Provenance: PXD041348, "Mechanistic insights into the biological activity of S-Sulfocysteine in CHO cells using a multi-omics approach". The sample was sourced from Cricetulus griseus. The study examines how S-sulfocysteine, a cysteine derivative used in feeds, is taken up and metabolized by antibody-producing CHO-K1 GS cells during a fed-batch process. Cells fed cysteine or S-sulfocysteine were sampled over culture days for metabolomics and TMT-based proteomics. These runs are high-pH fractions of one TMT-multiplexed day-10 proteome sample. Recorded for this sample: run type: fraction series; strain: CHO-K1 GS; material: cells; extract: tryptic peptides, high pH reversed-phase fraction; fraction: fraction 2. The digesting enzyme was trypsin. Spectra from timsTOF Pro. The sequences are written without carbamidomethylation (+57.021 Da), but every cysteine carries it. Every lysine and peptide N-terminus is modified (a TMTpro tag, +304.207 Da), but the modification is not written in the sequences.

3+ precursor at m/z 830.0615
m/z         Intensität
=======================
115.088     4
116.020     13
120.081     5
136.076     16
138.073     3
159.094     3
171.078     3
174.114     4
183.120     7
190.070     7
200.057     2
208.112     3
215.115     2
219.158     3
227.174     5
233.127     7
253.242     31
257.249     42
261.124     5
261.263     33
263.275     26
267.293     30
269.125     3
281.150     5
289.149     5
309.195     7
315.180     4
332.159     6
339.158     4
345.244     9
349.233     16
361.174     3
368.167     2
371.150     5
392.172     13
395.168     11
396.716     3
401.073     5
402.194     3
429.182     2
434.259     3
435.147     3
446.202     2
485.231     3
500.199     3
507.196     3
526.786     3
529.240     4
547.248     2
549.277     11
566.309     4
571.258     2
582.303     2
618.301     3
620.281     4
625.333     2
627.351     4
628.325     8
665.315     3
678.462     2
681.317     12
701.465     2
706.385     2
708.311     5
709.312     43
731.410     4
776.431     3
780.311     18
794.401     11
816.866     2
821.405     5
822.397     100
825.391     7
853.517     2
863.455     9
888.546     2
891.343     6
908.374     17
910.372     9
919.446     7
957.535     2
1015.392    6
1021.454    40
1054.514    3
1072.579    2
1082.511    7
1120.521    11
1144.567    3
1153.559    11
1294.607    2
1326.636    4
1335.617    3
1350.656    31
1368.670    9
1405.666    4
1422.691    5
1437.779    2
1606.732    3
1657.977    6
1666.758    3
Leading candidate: EDCLPYANTVLQCLDGCR, probability 0.99
Mods: only the fixed ones
Molecular formula: C97[13C]7H167N27[15N]2O35S3
Theoretical neutral mass: 2487.1517 Da
Error: +4.4 ppm
Share of listed intensity explained: 43%
Backbone bonds with an ion: 14 of 17
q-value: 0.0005
Residues the ladder does not order: N8-T9, G16-R18
Annotation:
822.397,b4
709.312,b3
1021.454,y8
780.311,y6
908.374,y7
136.076,Y immonium
392.172,y3
681.317,a3
1153.559,b7
794.401,a4
1120.521,y9
549.277,b2
233.127,int. PY-CO
1082.511,b6
919.446,b5
891.343,y7-NH3
332.159,int. PYA
261.124,int. PY
620.281,y5
1054.514,a6
507.196,y4
1666.758,y14
1335.617,y11
434.259,b1
446.202,int. PYAN
547.248,int. PYANT